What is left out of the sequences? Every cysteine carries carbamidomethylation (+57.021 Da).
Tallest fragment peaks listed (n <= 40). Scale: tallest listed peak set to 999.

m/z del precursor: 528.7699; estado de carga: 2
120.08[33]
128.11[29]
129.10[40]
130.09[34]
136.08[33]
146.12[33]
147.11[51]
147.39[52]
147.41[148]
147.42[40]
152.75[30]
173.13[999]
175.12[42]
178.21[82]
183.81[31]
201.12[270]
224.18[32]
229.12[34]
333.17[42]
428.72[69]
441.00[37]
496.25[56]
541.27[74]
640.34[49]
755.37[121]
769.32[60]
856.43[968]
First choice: SITDVAHADK [99%]
Modifications: none
Molecular formula: C44H73N13O17
Precursor error: +0.5 ppm
Intensity explained: 48%
Bond coverage: 6 of 9
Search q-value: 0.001
Ions assigned:
a2: 173.13
b2: 201.12
y7: 755.37
y5: 541.27
y1: 147.11
y6: 640.34
y3: 333.17
y1-H2O: 129.10
y1-NH3: 130.09

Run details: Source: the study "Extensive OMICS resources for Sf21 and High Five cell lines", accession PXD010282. The study covers Spodoptera frugiperda and Trichoplusia ni. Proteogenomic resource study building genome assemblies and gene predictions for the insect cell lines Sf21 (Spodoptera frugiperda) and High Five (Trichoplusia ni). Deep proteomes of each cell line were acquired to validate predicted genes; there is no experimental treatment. Recorded for this sample: strain: High Five; material: cells; extract: tryptic peptides, high pH reversed-phase prefractionated; method: MaxQuant Andromeda peak list, HCD FTMS. The enzyme used for digestion was trypsin. Where isotope peaks gave a fragment's charge, it was converted to its singly charged m/z.